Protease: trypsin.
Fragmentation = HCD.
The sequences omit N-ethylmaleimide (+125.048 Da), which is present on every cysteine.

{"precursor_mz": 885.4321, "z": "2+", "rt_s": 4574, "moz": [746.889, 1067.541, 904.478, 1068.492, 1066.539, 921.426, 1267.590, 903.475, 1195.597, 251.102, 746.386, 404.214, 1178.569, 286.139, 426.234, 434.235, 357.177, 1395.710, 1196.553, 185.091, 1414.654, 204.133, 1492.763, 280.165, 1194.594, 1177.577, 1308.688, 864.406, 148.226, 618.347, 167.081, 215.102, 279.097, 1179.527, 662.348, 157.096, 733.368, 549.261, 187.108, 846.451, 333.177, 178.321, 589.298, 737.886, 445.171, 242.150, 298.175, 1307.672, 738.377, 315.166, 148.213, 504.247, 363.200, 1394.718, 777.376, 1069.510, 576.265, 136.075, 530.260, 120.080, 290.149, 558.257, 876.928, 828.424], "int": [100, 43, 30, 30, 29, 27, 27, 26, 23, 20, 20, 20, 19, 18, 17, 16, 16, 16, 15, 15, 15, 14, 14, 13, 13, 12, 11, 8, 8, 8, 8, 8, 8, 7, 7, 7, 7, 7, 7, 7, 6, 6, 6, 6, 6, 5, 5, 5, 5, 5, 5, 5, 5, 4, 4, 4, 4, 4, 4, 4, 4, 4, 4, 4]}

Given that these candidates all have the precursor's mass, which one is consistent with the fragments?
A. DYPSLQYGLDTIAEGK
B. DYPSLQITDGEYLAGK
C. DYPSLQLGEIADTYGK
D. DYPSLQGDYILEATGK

A (DYPSLQYGLDTIAEGK).

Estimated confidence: secure
Ions assigned: 904.478 y9 iso1, 1066.539 y10, 903.475 y9, 251.102 a2, 746.386 y14^2+, 404.214 y4, 426.234 PSLQ internal, 204.133 y2, 280.165 PSL-18 internal, 1194.594 y11, 1177.577 y11-17, 618.347 y6, 279.097 b2, 733.368 y7, 187.108 y2-17, 846.451 y8, 333.177 y3, 589.298 PSLQY internal, 445.171 b4-18, 298.175 PSL internal, 1307.672 y12, 315.166 y3-18, 1394.718 y13, 576.265 b5, 136.075 Y immonium, 558.257 b5-18, 876.928 prec-17^2+
Probable co-eluting peptide: DVAAFAQFGSDLDASTR [z=2] - 215.102 b2, 286.139 b3, 357.177 b4, 363.200 y3, 434.235 y4, 504.247 b5, 549.261 y5, 662.348 y6, 777.376 y7, 864.406 y8, 921.426 y9, 1068.492 y10, 1196.553 y11, 1267.590 y12, 1414.654 y13